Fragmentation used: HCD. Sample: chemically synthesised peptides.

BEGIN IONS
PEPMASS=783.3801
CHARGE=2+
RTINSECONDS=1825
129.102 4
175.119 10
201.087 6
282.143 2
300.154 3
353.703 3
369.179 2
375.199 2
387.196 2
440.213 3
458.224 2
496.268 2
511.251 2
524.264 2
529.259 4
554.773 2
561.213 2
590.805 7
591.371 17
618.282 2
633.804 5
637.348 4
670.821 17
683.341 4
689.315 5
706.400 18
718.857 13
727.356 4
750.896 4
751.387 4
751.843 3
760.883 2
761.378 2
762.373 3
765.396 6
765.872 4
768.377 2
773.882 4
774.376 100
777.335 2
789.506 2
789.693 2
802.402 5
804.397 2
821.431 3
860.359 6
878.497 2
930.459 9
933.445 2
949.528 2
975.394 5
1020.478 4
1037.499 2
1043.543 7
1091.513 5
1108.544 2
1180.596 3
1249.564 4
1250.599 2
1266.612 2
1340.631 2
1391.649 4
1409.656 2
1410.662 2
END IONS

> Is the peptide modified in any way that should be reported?
No modification to report.

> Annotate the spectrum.
175.119 y1+, 591.371 y4+, 706.400 y5+, 821.431 y6+, 1037.499 y8+, 1108.544 y9+, 554.773 y9++, 1266.612 y11+, 633.804 y11++, 683.341 y12++, 718.857 y13++, 201.087 b2+, 300.154 b3+, 458.224 b5+, 529.259 b6+, 860.359 b9+, 975.394 b10+, 1391.649 b13+, 804.397 y6-NH3+, 933.445 y7-NH3+, 1020.478 y8-NH3+, 1091.513 y9-NH3+, 1249.564 y11-NH3+, 282.143 b3-H2O+, 369.179 b4-H2O+, 440.213 b5-H2O+, 511.251 b6-H2O+, 774.376 precursor-H2O++

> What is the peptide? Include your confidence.
EAVSAASEDDIFRR [almost certain, 99%]

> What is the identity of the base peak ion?
That's precursor-H2O++ at m/z 774.376, in other words the whole peptide after loss of water.

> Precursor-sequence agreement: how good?
The calculated m/z is 783.3814, so the error is -1.6 ppm.

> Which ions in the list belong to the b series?
b2, b3, b5, b6, b9, b10 and b13.

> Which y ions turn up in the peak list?
y1, y4, y5, y6, y8, y9, y11, y12 and y13.